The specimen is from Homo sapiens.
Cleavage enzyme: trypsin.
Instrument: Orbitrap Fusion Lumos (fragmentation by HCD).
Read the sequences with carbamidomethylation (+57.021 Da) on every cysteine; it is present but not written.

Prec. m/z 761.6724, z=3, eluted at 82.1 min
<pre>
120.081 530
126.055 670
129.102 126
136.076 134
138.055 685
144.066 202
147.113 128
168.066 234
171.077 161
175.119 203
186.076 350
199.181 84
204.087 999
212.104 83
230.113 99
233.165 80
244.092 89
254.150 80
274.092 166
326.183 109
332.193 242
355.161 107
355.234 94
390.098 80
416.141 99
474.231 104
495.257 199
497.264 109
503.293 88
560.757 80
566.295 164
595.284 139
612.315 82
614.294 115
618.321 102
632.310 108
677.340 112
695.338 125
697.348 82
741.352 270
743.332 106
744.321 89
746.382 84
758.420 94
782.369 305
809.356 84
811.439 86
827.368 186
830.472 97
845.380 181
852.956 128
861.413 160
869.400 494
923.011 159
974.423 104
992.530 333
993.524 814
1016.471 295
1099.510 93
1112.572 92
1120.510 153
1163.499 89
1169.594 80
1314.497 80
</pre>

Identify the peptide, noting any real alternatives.
LFSHEGSSFQM(+15.99)FSSEAYGQK
How sure: near certain

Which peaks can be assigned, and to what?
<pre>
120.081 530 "imm. F"
126.055 670 "none"
129.102 126 "y1-H2O"
136.076 134 "imm. Y"
138.055 685 "none"
144.066 202 "none"
147.113 128 "y1"
168.066 234 "none"
171.077 161 "none"
175.119 203 "none"
186.076 350 "none"
199.181 84 "none"
204.087 999 "none"
212.104 83 "none"
230.113 99 "none"
233.165 80 "a2"
244.092 89 "none"
254.150 80 "none"
274.092 166 "none"
326.183 109 "none"
332.193 242 "y3"
355.161 107 "none"
355.234 94 "none"
390.098 80 "none"
416.141 99 "none"
474.231 104 "none"
495.257 199 "y4"
497.264 109 "none"
503.293 88 "none"
560.757 80 "b10++"
566.295 164 "y5"
595.284 139 "none"
612.315 82 "none"
614.294 115 "b5"
618.321 102 "none"
632.310 108 "none"
677.340 112 "none"
695.338 125 "y6"
697.348 82 "none"
741.352 270 "none"
743.332 106 "none"
744.321 89 "none"
746.382 84 "none"
758.420 94 "none"
782.369 305 "y7"
809.356 84 "none"
811.439 86 "none"
827.368 186 "b8-H2O"
830.472 97 "none"
845.380 181 "b8"
852.956 128 "none"
861.413 160 "none"
869.400 494 "y8"
923.011 159 "none"
974.423 104 "none"
992.530 333 "none"
993.524 814 "none"
1016.471 295 "y9"
1099.510 93 "y10-CH4SO"
1112.572 92 "none"
1120.510 153 "b10"
1163.499 89 "y10"
1169.594 80 "none"
1314.497 80 "none"
</pre>

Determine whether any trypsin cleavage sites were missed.
Zero.

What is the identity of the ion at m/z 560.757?
At m/z 560.757: b10++, corresponding to the first 10 residues (LFSHEGSSFQ), charge 2+.

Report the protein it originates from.
Melanotransferrin (MELTF, P08582), residues 302 to 321.

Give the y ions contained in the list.
y1, y3, y4, y5, y6, y7, y8, y9 and y10.